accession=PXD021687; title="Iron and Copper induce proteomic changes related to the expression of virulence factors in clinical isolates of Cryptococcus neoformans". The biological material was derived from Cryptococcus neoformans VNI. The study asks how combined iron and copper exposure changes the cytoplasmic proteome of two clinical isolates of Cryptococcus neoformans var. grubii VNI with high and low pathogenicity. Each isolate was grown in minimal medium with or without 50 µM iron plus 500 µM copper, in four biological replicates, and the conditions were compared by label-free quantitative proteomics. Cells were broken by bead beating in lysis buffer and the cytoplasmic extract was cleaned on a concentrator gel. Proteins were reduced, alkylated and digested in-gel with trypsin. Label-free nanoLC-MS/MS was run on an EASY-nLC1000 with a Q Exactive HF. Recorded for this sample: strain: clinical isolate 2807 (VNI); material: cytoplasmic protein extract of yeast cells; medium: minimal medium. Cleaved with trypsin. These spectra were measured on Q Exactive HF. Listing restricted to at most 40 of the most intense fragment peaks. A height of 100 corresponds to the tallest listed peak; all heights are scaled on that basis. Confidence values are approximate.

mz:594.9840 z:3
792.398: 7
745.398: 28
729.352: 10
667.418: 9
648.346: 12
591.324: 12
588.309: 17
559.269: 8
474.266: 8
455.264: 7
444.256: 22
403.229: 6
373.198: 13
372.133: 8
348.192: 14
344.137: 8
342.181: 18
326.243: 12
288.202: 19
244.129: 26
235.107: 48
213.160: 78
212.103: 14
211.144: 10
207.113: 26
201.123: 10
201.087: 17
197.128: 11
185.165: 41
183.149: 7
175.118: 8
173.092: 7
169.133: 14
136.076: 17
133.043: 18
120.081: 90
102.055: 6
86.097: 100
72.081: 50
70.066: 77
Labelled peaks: 175.118: y1+, 444.256: y4+, 591.324: y5+, 648.346: y6+, 745.398: y7+, 729.352: y13++, 213.160: b2+, 326.243: b3+, 667.418: b6+, 185.165: a2+, 173.092: internal-AT, 183.149: internal-LP-CO, 211.144: internal-LP, 212.103: internal-PN, 342.181: internal-PPF, 372.133: internal-PNC(+57.02), 455.264: internal-LPPF, 70.066: imm. P, 72.081: imm. V, 86.097: imm. L/I, 120.081: imm. F, 133.043: imm. C(cam)
Ranked matches:
  LVLPPFPNC(+57.02)PGFATPR (very high, 99%)
PTMs: carbamidomethylation on C9
Formula: C84H127N21O20S
Share of listed intensity explained: 70%
Bonds covered: 8 of 15
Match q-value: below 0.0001
Protein: phosphoserine transaminase (CNAG_05398, J9VZE5)
Protein's organism: Cryptococcus neoformans
Order taken from the database: L1-V2, P4-F6, P7-C9, A13-P15
Apparently also in the isolation window: AYLPVSESFGFNADLR (3+), giving 235.107: b2+, 288.202: y2+, 348.192: b3+, 403.229: y3+, 474.266: y4+, 588.309: y5+, 792.398: y7+